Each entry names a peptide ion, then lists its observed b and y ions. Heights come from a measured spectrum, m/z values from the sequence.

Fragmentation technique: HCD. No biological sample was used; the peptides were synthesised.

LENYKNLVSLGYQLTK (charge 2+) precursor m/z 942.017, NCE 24
357.177 = 250 = b3
709.388 = 500 = y6
820.954 = 500 = y14(2+)
875.462 = 250 = b7
909.504 = 999 = y8
974.531 = 500 = b8
1008.572 = 500 = y9
1235.699 = 500 = y11

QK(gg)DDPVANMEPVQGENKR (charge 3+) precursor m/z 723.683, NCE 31
175.119 = 50 = y1
366.193 = 30 = y6(2+)
371.204 = 20 = b2
399.193 = 40 = b6(2+)
415.728 = 10 = y7(2+)
417.257 = 20 = y3
434.712 = 50 = b7(2+)
464.254 = 420 = y8(2+)
491.733 = 70 = b8(2+)
528.775 = 30 = y9(2+)
546.299 = 10 = y4
557.253 = 30 = b9(2+)
594.296 = 30 = y10(2+)
601.258 = 30 = b4
603.321 = 170 = y5
651.317 = 40 = y11(2+)
686.836 = 60 = y12(2+)
698.310 = 20 = b5
731.379 = 210 = y6
736.370 = 10 = y13(2+)
784.896 = 130 = y14(2+)
797.379 = 60 = b6
830.448 = 90 = y7
842.410 = 20 = y15(2+)
868.416 = 60 = b7
899.923 = 40 = y16(2+)
927.501 = 999 = y8
982.459 = 80 = b8
1056.543 = 140 = y9
1113.499 = 10 = b9
1187.584 = 40 = y10
1242.542 = 20 = b10
1301.627 = 30 = y11
1372.664 = 20 = y12

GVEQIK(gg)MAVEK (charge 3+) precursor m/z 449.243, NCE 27
147.113 = 310 = y1
157.097 = 420 = b2
276.155 = 320 = y2
286.140 = 110 = b3
289.154 = 40 = y5(2+)
375.224 = 290 = y3
410.223 = 470 = y6(2+)
414.198 = 140 = b4
446.261 = 539 = y4
466.765 = 280 = y7(2+)
527.282 = 120 = b5
577.301 = 999 = y5
595.316 = 300 = y9(2+)
769.420 = 70 = b6
819.439 = 360 = y6
932.523 = 310 = y7

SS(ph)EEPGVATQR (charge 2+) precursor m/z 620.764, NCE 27
175.119 = 20 = y1
255.038 = 10 = b2
303.178 = 20 = y2
364.706 = 180 = y7(2+)
384.080 = 10 = b3
404.225 = 60 = y3
429.227 = 10 = y8(2+)
475.262 = 190 = y4
513.123 = 50 = b4
574.331 = 40 = y5
577.248 = 10 = y10(2+)
631.352 = 60 = y6
728.405 = 999 = y7
766.266 = 20 = b7
857.448 = 90 = y8
986.490 = 10 = y9

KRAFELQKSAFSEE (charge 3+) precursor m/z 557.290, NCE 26
148.060 = 782 = y1
277.103 = 87 = y2
364.135 = 87 = y3
373.221 = 87 = b6(2+)
580.333 = 87 = b10(2+)
632.352 = 43 = b5
653.867 = 434 = b11(2+)
697.383 = 565 = b12(2+)
761.904 = 999 = b13(2+)
873.494 = 43 = b7